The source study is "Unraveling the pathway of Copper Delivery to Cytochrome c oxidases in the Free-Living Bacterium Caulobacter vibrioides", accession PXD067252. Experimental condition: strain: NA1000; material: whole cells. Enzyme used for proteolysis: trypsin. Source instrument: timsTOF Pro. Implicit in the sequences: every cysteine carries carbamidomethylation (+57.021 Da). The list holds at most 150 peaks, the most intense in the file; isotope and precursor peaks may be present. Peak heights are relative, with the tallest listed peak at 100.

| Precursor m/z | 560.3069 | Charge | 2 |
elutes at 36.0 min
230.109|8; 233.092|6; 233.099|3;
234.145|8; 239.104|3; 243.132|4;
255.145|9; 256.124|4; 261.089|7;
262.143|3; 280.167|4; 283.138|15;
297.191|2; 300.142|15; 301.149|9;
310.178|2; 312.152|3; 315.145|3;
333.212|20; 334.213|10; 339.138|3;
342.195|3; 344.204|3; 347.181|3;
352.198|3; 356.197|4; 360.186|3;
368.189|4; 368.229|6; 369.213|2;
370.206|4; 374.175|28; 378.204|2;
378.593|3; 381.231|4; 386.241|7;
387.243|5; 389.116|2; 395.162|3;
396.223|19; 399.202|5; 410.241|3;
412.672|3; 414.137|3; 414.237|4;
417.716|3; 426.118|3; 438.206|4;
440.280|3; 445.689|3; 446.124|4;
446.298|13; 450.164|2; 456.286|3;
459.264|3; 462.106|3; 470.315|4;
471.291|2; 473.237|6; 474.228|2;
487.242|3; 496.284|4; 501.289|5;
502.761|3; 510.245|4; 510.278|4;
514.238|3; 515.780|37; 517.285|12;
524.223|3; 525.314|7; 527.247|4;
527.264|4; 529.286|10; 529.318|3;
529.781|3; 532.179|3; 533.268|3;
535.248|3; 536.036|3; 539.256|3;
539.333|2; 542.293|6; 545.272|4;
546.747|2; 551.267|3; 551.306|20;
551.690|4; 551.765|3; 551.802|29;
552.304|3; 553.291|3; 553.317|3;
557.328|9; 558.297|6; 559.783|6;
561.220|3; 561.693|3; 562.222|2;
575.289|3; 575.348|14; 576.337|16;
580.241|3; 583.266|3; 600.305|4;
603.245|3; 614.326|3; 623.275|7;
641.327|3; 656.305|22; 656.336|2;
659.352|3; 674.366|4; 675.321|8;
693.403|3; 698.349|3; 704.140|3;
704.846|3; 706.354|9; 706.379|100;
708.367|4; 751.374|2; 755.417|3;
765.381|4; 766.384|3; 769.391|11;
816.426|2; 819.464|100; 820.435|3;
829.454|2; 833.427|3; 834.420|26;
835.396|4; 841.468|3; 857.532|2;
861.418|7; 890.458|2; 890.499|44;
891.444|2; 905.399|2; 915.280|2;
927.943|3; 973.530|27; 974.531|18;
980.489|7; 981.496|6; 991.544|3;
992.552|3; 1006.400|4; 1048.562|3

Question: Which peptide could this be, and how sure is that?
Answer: AGTALMEIVSK
Probability: 99%

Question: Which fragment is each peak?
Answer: 819.46 y7; 706.38 y6; 890.50 y8; 515.78 y10-18(2+); 551.80 p-17(2+); 374.18 int LME; 973.53 y9-18; 656.31 b7-18; 333.21 y3; 551.31 p-18(2+); 396.22 b5-18; 974.53 y9-18 isotope; 283.14 b4-18; 575.35 y5; 446.30 y4; 769.39 b8-18; 334.21 y3 isotope; 301.15 b4; 557.33 y5-18; 230.11 b3; 234.15 y2; 386.24 a5; 261.09 int ME; 527.26 b6-18; 496.28 y9(2+); 414.24 b5; 243.13 int EI; 545.27 b6; 1048.56 y10; 410.24 y7(2+); 991.54 y9; 992.55 y9 isotope; 552.30 p-17(2+) isotope

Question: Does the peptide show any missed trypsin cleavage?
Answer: The peptide contains none.